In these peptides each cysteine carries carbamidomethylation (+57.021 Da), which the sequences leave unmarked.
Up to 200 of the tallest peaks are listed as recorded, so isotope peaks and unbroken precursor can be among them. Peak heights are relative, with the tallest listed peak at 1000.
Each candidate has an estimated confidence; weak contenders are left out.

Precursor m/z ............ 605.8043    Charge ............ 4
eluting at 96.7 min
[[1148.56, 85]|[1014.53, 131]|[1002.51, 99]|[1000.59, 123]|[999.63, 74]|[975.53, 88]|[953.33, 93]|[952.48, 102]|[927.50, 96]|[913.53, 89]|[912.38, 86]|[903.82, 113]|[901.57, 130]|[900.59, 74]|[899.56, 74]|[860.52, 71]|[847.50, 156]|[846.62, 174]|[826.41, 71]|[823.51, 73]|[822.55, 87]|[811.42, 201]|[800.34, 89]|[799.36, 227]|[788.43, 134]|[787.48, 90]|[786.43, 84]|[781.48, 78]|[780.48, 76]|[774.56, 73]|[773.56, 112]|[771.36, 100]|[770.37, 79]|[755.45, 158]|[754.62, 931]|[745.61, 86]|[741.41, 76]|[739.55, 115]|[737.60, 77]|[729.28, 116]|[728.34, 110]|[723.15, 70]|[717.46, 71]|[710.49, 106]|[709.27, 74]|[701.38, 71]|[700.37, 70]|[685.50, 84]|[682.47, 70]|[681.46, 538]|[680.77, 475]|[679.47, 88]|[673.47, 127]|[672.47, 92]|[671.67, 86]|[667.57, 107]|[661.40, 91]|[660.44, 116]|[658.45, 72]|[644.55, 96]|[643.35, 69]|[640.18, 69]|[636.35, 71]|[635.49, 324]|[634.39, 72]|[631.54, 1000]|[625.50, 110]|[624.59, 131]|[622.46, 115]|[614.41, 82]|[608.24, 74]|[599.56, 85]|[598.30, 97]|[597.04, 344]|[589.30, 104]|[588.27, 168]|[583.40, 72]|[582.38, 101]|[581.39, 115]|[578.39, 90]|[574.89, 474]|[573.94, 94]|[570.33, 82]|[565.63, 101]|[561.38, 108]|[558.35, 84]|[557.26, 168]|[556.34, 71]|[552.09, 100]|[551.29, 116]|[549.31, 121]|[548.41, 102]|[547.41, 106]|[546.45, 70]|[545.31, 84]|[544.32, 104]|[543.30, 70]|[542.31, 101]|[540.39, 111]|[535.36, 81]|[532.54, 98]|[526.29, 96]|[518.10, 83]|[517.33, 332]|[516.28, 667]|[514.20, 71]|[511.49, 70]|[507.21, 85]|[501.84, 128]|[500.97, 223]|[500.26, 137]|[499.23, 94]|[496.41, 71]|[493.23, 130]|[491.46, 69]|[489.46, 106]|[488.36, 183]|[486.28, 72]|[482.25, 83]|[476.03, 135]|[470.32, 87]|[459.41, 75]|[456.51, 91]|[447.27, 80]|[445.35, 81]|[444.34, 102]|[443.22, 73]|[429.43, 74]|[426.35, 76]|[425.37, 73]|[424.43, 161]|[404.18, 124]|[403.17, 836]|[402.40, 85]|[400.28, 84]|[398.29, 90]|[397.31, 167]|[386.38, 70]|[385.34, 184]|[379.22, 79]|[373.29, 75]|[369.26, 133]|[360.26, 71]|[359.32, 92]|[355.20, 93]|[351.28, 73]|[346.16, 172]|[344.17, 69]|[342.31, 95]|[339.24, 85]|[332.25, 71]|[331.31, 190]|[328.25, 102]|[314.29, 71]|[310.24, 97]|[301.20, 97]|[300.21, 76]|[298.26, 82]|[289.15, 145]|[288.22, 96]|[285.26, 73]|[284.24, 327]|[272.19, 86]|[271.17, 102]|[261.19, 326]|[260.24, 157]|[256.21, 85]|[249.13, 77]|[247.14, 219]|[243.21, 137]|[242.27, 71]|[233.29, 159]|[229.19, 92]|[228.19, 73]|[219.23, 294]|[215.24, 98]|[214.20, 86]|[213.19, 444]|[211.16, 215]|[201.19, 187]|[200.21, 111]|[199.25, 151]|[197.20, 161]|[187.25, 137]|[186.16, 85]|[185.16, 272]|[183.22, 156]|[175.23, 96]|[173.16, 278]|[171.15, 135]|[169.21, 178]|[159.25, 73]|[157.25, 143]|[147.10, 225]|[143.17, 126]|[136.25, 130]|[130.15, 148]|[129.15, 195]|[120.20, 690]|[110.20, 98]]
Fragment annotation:
y1: 147.10
y2: 260.24
y3: 331.31
y4: 444.34
y5: 581.39
y6: 710.49
y10: 1148.56
y10^2: 574.89
y11^2: 631.54
y12^2: 680.77
y13^2: 754.62
y15^2: 846.62
y17^3: 635.49
b1: 159.25
b6: 614.41
b7: 729.28
b9: 913.53
b15^2: 787.48
y2-H2O: 242.27
y3-NH3: 314.29
y4-H2O: 426.35
imm(H): 110.20
imm(F): 120.20
Proposed sequence: (+43.01)-DMGGLPDALFVIDADHEHIAIK (prob. 0.35); or something else (prob. 0.65)

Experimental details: Recorded for this sample: organism: Salmonella enterica serovar Typhimurium; material: cells; medium: M9CA medium with glucose. The sample was digested using trypsin. The spectra were recorded on Orbitrap Fusion Lumos. The fragment scans are low resolution (about ±0.5 m/z).